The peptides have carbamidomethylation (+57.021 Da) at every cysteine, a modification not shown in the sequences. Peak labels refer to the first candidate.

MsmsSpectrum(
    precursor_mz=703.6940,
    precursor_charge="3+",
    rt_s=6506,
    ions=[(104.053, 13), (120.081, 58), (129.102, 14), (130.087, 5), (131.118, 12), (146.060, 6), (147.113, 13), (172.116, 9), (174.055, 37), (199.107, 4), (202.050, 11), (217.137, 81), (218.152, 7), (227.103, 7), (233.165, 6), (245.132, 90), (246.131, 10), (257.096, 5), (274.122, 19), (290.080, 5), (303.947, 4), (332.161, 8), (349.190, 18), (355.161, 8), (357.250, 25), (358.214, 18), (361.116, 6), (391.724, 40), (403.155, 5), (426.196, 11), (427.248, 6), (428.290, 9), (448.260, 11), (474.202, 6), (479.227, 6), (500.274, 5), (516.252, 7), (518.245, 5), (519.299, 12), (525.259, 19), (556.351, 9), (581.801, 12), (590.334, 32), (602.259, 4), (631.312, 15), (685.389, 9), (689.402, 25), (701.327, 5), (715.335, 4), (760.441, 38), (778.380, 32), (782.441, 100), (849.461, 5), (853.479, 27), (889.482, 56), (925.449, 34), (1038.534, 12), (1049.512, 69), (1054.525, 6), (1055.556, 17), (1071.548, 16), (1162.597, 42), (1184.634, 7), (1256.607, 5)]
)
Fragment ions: 104.05 [Imm-M], 129.10 [y1-18], 130.09 [y1-17], 147.11 [y1], 218.15 [y2], 332.16 [y3-17], 349.19 [y3], 358.21 [int. MLL], 361.12 [int. CEA], 448.26 [y4], 474.20 [int. LCEA], 516.25 [y10-18(2+)], 518.25 [int. MLLC], 519.30 [y5], 525.26 [y10(2+)], 581.80 [y11(2+)], 590.33 [y6], 689.40 [y7], 760.44 [y8], 889.48 [y9], 1049.51 [y10], 1162.60 [y11]
Call: VNM(+15.99)WRMLLCEAVAAVMAK 0.45; or VNMWRM(+15.99)LLCEAVAAVMAK 0.40
Observed mass: 2108.060 Da

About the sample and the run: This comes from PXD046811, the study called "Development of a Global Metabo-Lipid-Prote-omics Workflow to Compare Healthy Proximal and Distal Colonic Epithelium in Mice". Species sampled: Mus musculus. The sample: genotype: wild type; health: healthy. Proteolysis: trypsin. Instrument used: Q Exactive HF-X. Fragmentation used: HCD.